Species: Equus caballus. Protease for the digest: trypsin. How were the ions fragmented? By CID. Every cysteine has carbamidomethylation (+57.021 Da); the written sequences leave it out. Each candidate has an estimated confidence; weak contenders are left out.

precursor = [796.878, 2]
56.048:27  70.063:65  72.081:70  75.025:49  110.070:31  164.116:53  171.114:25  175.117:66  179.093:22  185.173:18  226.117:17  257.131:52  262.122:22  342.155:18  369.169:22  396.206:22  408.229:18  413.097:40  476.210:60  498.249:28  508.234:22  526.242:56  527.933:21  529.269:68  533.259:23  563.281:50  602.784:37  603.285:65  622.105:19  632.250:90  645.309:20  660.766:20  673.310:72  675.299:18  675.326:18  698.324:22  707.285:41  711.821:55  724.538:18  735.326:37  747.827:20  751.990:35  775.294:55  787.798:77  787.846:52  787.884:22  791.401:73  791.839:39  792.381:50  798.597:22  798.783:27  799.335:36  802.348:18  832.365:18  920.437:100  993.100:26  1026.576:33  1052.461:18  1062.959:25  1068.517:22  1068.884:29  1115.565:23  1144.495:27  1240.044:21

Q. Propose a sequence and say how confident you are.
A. VAMSHFEPNEYIR (prob. 0.99)

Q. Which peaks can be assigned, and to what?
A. 70.06 = Imm-P, 72.08 = Imm-V, 110.07 = Imm-H, 171.11 = b2, 175.12 = y1, 396.21 = y6(2+), 498.25 = a5, 508.23 = b5-18, 526.24 = b5, 563.28 = y4-17, 602.78 = y9(2+), 645.31 = a6, 673.31 = b6, 711.82 = y11(2+), 787.88 = precursor-18(2+), 791.40 = y6, 802.35 = b7, 920.44 = y7

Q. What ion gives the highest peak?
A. The peak at m/z 920.437 is y7: the last 7 residues (EPNEYIR), charge 1+.

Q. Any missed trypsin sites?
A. No, none.

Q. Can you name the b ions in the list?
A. b2, b5, b6 and b7.